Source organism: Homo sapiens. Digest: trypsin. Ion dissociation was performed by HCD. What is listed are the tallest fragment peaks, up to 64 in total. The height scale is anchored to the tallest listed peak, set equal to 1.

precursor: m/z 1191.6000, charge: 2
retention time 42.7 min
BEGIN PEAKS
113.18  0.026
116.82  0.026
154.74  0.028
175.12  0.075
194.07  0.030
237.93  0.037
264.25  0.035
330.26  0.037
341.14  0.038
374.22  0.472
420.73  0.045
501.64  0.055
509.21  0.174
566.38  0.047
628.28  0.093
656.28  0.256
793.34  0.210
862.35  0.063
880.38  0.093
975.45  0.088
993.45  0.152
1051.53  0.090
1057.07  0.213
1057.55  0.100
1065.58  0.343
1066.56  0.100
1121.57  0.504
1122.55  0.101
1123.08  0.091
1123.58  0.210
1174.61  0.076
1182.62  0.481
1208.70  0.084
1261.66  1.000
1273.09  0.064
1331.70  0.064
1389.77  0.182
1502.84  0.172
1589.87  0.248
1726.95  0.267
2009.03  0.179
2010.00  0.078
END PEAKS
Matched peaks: 175.12 y1, 374.22 y3, 1051.53 y10, 1261.66 y12, 1389.77 y13, 1502.84 y14, 1589.87 y15, 1726.95 y16, 1065.58 y19^2+, 1123.08 y20^2+, 509.21 b4, 656.28 b5, 793.34 b6, 880.38 b7, 993.45 b8, 1121.57 b9, 1331.70 b11, 2009.03 b18, 1057.07 y19-NH3^2+, 862.35 b7-H2O, 975.45 b8-H2O, 1182.62 precursor-H2O^2+, 1123.58 y20^2+ isotope
Suggested sequence: HDQQFHSLKPISGFITGDQAR
Confidence: very high, 99%
Modified residues: none | Chemical formula: C105H160N32O32 | Calculated monoisotopic mass: 2381.1876 Da | Intensity explained: 84% | Protein's organism: Homo sapiens | Neutral mass: 2381.185 Da | Order not shown by the fragments: P10-I11, S12-D18, Q19-A20